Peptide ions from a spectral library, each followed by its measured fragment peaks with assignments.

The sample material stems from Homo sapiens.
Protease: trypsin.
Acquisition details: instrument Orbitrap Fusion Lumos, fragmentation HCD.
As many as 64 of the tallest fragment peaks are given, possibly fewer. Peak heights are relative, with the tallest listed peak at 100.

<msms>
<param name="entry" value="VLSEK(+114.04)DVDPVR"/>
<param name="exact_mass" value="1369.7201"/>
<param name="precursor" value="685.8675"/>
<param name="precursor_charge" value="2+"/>
<mass_to_charge>121.172 129.102 131.422 132.012 154.919 175.118 178.211 179.349 185.164 213.160 279.096 300.070 357.189 371.240 376.075 415.502 445.319 471.756 486.266 506.771 573.253 579.791 585.336 588.305 588.796 629.339 636.329 645.818 657.308 668.334 700.365 899.448 942.505 1001.491 1071.557 1072.544 1111.663 1158.575</mass_to_charge>
<i>4 6 4 4 5 10 39 5 27 8 6 6 9 45 7 6 5 7 12 9 6 17 11 13 8 8 8 100 9 10 22 13 22 7 9 6 7 48</i>
<assignment>"" "" "" "" "" "y1+" "" "" "a2+" "b2+" "" "" "" "y3+" "" "" "" "y7++" "y4+" "" "" "y9++" "y5+" "" "" "" "y10++" "" "" "" "y6+" "" "y7+" "" "y8+" "" "" "y9+"</assignment>
</msms>
Reliability: near certain

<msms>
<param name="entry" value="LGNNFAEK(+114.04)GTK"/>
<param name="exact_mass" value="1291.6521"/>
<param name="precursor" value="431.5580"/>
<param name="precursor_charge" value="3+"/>
<mass_to_charge>118.722 120.080 129.102 130.086 133.669 136.075 141.102 147.113 149.045 171.113 178.205 178.224 230.145 234.123 305.182 343.016 344.978 354.178 359.028 361.026 371.133 399.199 415.041 496.254 547.323 570.321 596.980 658.356 675.344 676.357 747.393</mass_to_charge>
<i>9 68 38 18 8 25 16 13 12 16 29 70 16 11 24 62 22 13 21 100 14 26 17 23 16 13 14 19 16 23 48</i>
<assignment>"" "immonium F" "y1-H2O+" "y1-NH3+" "" "" "" "y1+" "" "b2+" "" "" "" "" "y3+" "" "" "" "" "" "" "b4+" "" "y8-NH3++" "y4+" "" "" "y5-H2O+" "" "y5+" "y6+"</assignment>
</msms>
Reliability: near certain

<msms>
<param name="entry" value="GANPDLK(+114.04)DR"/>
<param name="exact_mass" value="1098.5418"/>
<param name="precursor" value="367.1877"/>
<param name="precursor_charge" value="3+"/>
<mass_to_charge>105.065 110.071 112.087 115.050 115.086 116.631 120.080 127.086 129.065 129.102 130.086 136.075 137.457 141.102 143.118 147.113 157.135 173.092 173.127 175.119 178.213 185.092 213.088 227.115 234.143 288.415 290.145 298.685 317.673 331.671 343.209 348.188 373.502 420.218 423.242 429.227 429.732 440.263 459.306 506.233 523.271 532.283 585.293 622.369 645.372 760.393 857.454</mass_to_charge>
<i>10 21 18 11 14 10 22 13 32 64 11 47 9 29 17 18 11 12 13 100 97 19 24 21 19 14 38 35 19 22 47 29 14 14 15 16 37 73 16 39 16 21 19 36 25 46 15</i>
<assignment>"" "" "immonium R-NH3" "" "" "" "" "" "b2+" "" "" "" "" "" "" "" "" "" "" "y1+" "" "" "" "" "" "" "y2+" "" "" "" "" "" "" "y6-H2O++" "" "y6++" "" "" "" "" "" "y3+" "" "" "y4+" "y5+" "y6+"</assignment>
</msms>
Reliability: near certain

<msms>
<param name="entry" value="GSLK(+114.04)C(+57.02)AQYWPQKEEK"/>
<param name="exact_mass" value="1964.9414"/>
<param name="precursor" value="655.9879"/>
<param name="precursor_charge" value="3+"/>
<mass_to_charge>159.091 170.709 178.212 178.231 183.633 201.768 220.427 240.132 241.243 276.156 287.440 313.045 379.707 387.187 464.236 483.257 533.297 612.298 617.972 636.985 649.987 653.827 654.317 661.337 733.842 758.405 802.399 854.917 855.225 855.406 859.396 911.458 926.469 944.486 1022.475 1107.544</mass_to_charge>
<i>32 7 64 8 5 6 6 7 6 7 5 8 19 7 6 14 6 10 9 8 13 9 8 7 31 100 8 23 7 14 9 9 8 27 16 18</i>
<assignment>"immonium W" "" "" "" "" "" "" "b3-H2O+" "" "y2+" "" "" "y6++" "y3-H2O+" "y7-NH3++" "b4-NH3+" "y4+" "int PQKEE" "" "y14+++" "parent-H2O+++" "y10++" "" "" "y11++" "y6+" "" "y12++" "" "" "" "y13++" "y7-H2O+" "y7+" "b8+" "y8+"</assignment>
</msms>
Reliability: near certain

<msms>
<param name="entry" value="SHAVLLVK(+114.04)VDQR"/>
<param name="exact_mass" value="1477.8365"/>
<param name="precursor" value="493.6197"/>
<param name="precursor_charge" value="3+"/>
<mass_to_charge>129.103 136.075 175.118 178.215 187.143 192.518 199.181 213.231 225.099 271.140 303.177 314.012 418.206 508.290 517.269 589.290 621.371 748.152 759.416 771.479 972.121</mass_to_charge>
<i>12 18 9 100 7 7 9 6 10 8 17 7 10 18 15 10 11 8 13 8 8</i>
<assignment>"" "" "y1+" "" "" "" "" "" "b2+" "" "y2+" "" "y3+" "b5+" "y4+" "" "b6+" "" "y5+" "" ""</assignment>
</msms>
Reliability: near certain